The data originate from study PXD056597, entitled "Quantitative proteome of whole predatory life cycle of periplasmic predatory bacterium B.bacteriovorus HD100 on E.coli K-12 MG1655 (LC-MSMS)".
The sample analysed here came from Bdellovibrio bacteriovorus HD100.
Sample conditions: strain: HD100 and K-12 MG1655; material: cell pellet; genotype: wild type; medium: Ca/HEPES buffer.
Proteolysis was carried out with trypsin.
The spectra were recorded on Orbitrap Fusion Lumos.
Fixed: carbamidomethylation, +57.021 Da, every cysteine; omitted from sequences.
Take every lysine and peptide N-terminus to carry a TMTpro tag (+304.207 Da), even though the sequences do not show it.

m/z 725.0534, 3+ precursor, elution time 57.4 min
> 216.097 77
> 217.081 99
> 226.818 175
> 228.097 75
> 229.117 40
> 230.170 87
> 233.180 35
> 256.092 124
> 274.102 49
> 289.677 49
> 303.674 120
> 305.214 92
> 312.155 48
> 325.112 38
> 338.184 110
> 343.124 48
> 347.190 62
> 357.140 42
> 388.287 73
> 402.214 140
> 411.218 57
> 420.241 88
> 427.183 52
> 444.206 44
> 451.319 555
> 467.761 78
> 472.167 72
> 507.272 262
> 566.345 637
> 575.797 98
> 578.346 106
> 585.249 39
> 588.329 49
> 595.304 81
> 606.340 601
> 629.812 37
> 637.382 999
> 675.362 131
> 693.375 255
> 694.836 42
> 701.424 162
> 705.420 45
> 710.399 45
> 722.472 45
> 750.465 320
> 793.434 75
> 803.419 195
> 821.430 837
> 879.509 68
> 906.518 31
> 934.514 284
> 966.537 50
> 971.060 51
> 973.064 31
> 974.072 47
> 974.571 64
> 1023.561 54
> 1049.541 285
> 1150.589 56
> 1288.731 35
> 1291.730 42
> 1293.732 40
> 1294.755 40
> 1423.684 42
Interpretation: DSVSQIDTGSEIADK
Assignment confidence: firm
Molecular formula: C79[13C]14H155N19[15N]4O35 | Monoisotopic mass: 2172.1407 Da | Precursor mass error: -1.1 ppm | Bond coverage: 14 of 14 | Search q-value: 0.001 | Measured neutral mass: 2172.138 Da | Order not fixed by the main ion series: none
Fragment ions: y1 (451.319), y2 (566.345), y3 (637.382), y4 (750.465), y5 (879.509), y6 (966.537), y7 (1023.561), b1 (420.241), b2 (507.272), b3 (606.340), b4 (693.375), b5 (821.430), b6 (934.514), b7 (1049.541), b8 (1150.589), b11 (1423.684), b3-H2O (588.329), b4-H2O (675.362), b5-H2O (803.419), a3 (578.346), a5 (793.434), a6 (906.518), int. SQ (216.097), int. DT (217.081), int. ID (229.117), int. DTG-H2O (256.092), int. DTG (274.102), int. SQID (444.206), intact tag (305.214)